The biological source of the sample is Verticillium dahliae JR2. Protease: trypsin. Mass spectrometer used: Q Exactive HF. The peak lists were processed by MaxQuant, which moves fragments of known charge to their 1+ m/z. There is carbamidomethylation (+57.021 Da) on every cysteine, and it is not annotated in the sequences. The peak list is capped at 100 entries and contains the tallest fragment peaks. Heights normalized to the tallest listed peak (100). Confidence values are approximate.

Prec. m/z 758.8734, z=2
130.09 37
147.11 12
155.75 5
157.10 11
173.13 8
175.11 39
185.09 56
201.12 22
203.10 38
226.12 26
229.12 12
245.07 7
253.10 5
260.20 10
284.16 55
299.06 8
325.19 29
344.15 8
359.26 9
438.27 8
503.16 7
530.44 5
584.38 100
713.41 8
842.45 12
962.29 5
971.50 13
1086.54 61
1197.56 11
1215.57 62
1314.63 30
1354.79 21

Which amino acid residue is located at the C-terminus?
Lysine (K).

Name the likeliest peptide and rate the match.
TTVEDEEEPQVIK, confident

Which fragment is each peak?
147.11 = y_1, 260.20 = y_2, 359.26 = y_3, 584.38 = y_5, 713.41 = y_6, 842.45 = y_7, 971.50 = y_8, 1086.54 = y_9, 1215.57 = y_10, 1314.63 = y_11, 203.10 = b_2, 130.09 = y_1-NH3, 1197.56 = y_10-H2O, 185.09 = b_2-H2O, 284.16 = b_3-H2O, 175.11 = a_2, 173.13 = int. TV-CO, 201.12 = int. TV, 226.12 = int. PQ, 229.12 = int. VE, 245.07 = int. ED, 325.19 = int. PQV, 344.15 = int. VED, 438.27 = int. PQVI, 503.16 = int. EDEE

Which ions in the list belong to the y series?
y1, y2, y3, y5, y6, y7, y8, y9, y10 and y11.

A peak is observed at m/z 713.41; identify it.
You are looking at y_6 at m/z 713.41, which corresponds to the last 6 residues (EPQVIK), charge 1+.

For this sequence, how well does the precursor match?
From the calculated m/z, 758.8725, an error of +1.2 ppm follows.